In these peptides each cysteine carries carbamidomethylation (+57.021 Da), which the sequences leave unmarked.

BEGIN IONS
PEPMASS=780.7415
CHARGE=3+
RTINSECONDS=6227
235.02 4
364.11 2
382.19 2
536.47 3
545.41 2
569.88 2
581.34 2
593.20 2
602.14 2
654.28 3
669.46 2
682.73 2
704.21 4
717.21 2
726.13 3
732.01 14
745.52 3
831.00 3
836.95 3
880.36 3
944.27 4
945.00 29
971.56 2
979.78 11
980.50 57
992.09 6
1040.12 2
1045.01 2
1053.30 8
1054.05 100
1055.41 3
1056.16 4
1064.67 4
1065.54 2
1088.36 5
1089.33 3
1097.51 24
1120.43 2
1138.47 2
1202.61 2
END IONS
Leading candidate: VISIDHLPTLLPRESSEAFSE
Confidence in the match: 99%
Modified residues: none; Chemical formula: C104H166N26O35; Share of listed intensity explained: 74%; Bond coverage: 8 of 20; Source protein: Saccharopine dehydrogenase [NAD(+), L-lysine-forming] (lys3, Q09694); Taxon: Schizosaccharomyces pombe; Measured neutral mass: 2339.203 Da; Stretches of unproven order: V1-I2, S3-L11, P12-S15
Peak assignments: [(235.02, "y2"), (382.19, "y3"), (536.47, "b10-H2O(2+)"), (602.14, "b11(2+)"), (669.46, "y6"), (732.01, "b20(3+)"), (880.36, "b16(2+)"), (945.00, "b17(2+)"), (980.50, "b18(2+)"), (1054.05, "b19(2+)"), (1064.67, "y19(2+)"), (1097.51, "b20(2+)"), (1138.47, "y10")]

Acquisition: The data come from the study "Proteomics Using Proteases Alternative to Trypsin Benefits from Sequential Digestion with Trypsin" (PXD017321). Sample species: Schizosaccharomyces pombe OY26. Sample details: strain: oy26; material: whole cell lysate; extract: in-gel digest with GluC. Proteolysis: Glu-C. The instrument in this experiment was LTQ Orbitrap Elite; ions were fragmented by CID. Low-resolution MS/MS; allow 0.5 m/z on fragment masses.